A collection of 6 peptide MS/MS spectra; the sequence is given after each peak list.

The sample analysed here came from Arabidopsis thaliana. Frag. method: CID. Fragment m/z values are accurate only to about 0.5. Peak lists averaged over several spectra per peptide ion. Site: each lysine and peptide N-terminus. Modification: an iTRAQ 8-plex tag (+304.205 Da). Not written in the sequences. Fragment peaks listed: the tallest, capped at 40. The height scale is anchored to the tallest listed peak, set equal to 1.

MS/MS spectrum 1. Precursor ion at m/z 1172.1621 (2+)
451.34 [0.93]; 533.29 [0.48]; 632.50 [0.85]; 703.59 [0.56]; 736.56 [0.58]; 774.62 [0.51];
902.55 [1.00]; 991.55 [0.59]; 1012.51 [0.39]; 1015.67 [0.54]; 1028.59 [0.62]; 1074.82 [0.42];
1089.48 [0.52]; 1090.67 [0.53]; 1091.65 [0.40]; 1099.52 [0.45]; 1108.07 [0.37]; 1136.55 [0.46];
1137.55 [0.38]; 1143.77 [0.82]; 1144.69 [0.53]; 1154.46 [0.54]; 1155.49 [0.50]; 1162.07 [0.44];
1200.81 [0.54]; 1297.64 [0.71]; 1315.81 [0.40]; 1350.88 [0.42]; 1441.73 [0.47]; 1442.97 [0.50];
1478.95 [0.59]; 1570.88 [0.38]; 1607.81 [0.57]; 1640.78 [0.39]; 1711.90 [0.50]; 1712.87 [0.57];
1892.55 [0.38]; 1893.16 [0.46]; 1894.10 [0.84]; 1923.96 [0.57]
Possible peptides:
* EVVAAQLQTAYEWVK, 99%
PTMs: only the fixed ones
Annotation: 451.34 -> y1; 736.56 -> y3; 1028.59 -> y5; 1099.52 -> y6; 1200.81 -> y7; 1441.73 -> y9; 1640.78 -> y11; 1711.90 -> y12; 533.29 -> b2; 632.50 -> b3; 703.59 -> b4; 774.62 -> b5; 902.55 -> b6; 1015.67 -> b7; 1143.77 -> b8; 1315.81 -> b10; 1478.95 -> b11; 1607.81 -> b12; 1893.16 -> b14; 1144.69 -> b8 iso1; 1712.87 -> y12 iso1

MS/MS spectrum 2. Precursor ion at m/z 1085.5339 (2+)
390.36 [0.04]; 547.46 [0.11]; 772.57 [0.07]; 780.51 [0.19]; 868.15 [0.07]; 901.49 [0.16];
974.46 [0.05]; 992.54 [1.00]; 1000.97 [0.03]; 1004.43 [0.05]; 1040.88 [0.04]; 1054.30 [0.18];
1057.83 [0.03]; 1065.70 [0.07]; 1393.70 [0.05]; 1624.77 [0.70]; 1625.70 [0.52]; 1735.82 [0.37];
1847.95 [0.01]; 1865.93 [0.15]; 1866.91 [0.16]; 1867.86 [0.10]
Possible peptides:
* IQPEEYDPDEYAIQR, 90%
PTMs: only the fixed ones
Annotation: 1624.77 -> y13; 772.57 -> b4; 901.49 -> b5; 974.46 -> y8-NH3; 1735.82 -> y14-NH3; 868.15 -> y14-H2O^2; 390.36 -> a1; 1625.70 -> y13 iso1

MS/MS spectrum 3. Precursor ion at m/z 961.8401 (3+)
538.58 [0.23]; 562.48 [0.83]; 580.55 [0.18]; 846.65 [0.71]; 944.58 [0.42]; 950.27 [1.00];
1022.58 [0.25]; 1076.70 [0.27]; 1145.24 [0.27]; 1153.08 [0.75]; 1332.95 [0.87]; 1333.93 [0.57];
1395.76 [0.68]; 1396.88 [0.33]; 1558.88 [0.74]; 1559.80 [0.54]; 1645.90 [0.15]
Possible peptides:
* AIGFIDTMIEYSYNN[Deamidated]GPIQK, 85%
PTMs: deamidation on N15
Annotation: 846.65 -> y5; 538.58 -> y7^2; 1022.58 -> b7; 1395.76 -> b10; 1558.88 -> b11; 1645.90 -> b12; 1153.08 -> b18^2; 944.58 -> y6-NH3; 1396.88 -> b10 iso1; 1559.80 -> b11 iso1

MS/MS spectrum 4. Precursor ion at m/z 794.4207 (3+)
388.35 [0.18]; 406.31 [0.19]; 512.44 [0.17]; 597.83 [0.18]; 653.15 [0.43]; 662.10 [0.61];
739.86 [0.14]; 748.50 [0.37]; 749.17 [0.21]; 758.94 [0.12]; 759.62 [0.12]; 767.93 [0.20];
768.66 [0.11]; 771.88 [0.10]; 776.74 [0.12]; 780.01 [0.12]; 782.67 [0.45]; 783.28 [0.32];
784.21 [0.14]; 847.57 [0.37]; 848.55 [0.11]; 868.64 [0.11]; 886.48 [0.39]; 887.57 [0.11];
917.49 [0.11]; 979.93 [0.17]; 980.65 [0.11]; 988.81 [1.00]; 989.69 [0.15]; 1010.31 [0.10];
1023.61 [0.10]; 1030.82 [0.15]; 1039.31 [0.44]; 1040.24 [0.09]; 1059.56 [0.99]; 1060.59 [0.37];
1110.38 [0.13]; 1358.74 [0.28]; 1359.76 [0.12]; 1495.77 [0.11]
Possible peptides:
* TPGNLVHGNQPDNSSLTIGR, 90%
PTMs: only the fixed ones
Annotation: 847.57 -> y8; 1059.56 -> y10; 1358.74 -> y13; 1495.77 -> y14; 748.50 -> y14^2; 988.81 -> y19^2; 406.31 -> b1; 886.48 -> b6; 1023.61 -> b7; 512.44 -> b7^2; 597.83 -> b9^2; 662.10 -> b10^2; 767.93 -> b12^2; 653.15 -> b10-H2O^2; 758.94 -> b12-H2O^2; 739.86 -> y14-NH3^2 or y14-H2O^2; 868.64 -> b14^2 or b6-H2O; 848.55 -> y8 iso1; 887.57 -> b6 iso1; 1060.59 -> y10 iso1; 1359.76 -> y13 iso1

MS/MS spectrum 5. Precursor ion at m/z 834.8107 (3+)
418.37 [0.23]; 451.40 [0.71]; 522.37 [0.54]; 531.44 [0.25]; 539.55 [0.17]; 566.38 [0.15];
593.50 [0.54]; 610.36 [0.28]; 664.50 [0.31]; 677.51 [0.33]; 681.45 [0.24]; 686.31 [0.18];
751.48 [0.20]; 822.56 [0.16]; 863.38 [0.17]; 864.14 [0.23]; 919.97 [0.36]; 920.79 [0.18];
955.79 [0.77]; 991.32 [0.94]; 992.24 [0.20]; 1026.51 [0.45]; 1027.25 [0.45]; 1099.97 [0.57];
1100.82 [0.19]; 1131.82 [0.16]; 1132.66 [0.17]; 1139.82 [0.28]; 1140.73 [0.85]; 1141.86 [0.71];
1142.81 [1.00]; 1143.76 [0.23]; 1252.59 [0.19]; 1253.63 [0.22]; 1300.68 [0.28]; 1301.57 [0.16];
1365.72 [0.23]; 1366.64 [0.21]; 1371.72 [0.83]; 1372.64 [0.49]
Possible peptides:
* AVLYGSGNAYAPSLGLAAAK, 90%
PTMs: only the fixed ones
Annotation: 451.40 -> y1; 522.37 -> y2; 593.50 -> y3; 664.50 -> y4; 1131.82 -> y9; 566.38 -> y9^2; 1365.72 -> y11; 751.48 -> b4; 1300.68 -> b10; 1371.72 -> b11; 686.31 -> b11^2; 863.38 -> b15^2; 919.97 -> b16^2; 955.79 -> b17^2; 991.32 -> b18^2; 1026.51 -> b19^2; 677.51 -> b11-H2O^2; 1301.57 -> b10 iso1; 1366.64 -> y11 iso1; 1372.64 -> b11 iso1

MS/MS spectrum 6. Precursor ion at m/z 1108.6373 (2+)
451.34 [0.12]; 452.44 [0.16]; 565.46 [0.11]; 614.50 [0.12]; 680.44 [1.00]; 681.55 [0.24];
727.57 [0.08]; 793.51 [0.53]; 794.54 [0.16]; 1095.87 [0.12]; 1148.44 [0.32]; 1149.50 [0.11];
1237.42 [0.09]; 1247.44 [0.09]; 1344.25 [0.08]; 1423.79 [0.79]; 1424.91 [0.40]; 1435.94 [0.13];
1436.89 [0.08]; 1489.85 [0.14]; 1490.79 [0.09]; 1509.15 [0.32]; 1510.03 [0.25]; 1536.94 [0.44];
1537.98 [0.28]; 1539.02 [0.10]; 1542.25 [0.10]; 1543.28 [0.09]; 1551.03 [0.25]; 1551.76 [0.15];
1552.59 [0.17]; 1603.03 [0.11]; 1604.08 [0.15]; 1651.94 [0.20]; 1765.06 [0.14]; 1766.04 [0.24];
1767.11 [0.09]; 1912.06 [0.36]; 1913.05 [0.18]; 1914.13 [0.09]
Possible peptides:
* FIDIPEEVLEIYK, 99%
PTMs: only the fixed ones
Annotation: 451.34 -> y1; 614.50 -> y2; 727.57 -> y3; 1423.79 -> y9; 1536.94 -> y10; 1651.94 -> y11; 1765.06 -> y12; 452.44 -> b1; 565.46 -> b2; 680.44 -> b3; 793.51 -> b4; 1489.85 -> b10; 1603.03 -> b11; 1766.04 -> b12; 681.55 -> b3 iso1; 794.54 -> b4 iso1; 1424.91 -> y9 iso1; 1490.79 -> b10 iso1; 1537.98 -> y10 iso1; 1767.11 -> b12 iso1